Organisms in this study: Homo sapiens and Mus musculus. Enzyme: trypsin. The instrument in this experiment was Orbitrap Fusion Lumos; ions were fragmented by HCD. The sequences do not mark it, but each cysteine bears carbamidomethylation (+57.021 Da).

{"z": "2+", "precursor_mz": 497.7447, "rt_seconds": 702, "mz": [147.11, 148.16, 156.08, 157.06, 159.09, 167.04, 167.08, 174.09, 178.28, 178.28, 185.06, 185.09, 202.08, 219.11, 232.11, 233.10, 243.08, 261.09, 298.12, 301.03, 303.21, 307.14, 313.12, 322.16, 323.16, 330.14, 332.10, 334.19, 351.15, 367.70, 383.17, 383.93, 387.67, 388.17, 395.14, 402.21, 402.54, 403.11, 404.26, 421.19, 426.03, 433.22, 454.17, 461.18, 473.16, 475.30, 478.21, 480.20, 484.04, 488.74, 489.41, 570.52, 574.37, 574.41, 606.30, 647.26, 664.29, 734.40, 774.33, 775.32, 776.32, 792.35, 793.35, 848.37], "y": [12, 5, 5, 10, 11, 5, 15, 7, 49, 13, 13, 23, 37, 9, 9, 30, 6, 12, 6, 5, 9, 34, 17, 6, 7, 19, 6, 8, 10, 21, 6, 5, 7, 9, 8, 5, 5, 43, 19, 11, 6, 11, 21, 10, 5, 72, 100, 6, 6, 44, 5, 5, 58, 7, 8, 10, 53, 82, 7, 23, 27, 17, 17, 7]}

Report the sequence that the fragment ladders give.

The precursor appears at m/z 497.7447 with charge 2+; its neutral mass is 993.475 Da.

Take water plus a proton (19.018) as the start and read the y series from the C-terminus:
y1 147.11: +128.09 = K
y2 303.21: +156.10 = R
y3 404.26: +101.05 = T
y4 475.30: +71.04 = A
y5 574.37: +99.07 = V
y6 734.40: +160.03 = C(+57.02)
Spacing between the final y ion and MH+: 260.08 = perhaps E + M (order unknown)

b series (read from the N-terminus; start 1.007, a proton):
b2 261.09: +260.08 = perhaps E + M (order unknown)
b(n) 848.37: +587.28 = a gap that this step does not resolve
From the final b ion to the whole peptide (MH+ minus water): 128.10 = K

The steps fix <260.08>CVATRK, where a mass stands for residues that they leave open.

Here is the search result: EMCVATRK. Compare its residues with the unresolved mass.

260.08 = EM (calculated 260.083)
Whole peptide: calculated 993.474 Da, measured 993.475.

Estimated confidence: 99%
Marked peaks: {"y1": 147.11, "y2": 303.21, "y3": 404.26, "y4": 475.30, "y5": 574.37, "y6": 734.40, "y6²⁺": 367.70, "y7²⁺": 433.22, "b2": 261.09, "b7": 848.37, "b2-H2O": 243.08, "b3-H2O": 403.11, "a2": 233.10, "parent-H2O²⁺": 488.74}
Likely also present: SNQWGNCK, charge 2, m/z 497.21; its peaks: b2 202.08, y2 307.14, b3 330.14, y3 421.19, y4 478.21, y5 664.29, y6 792.35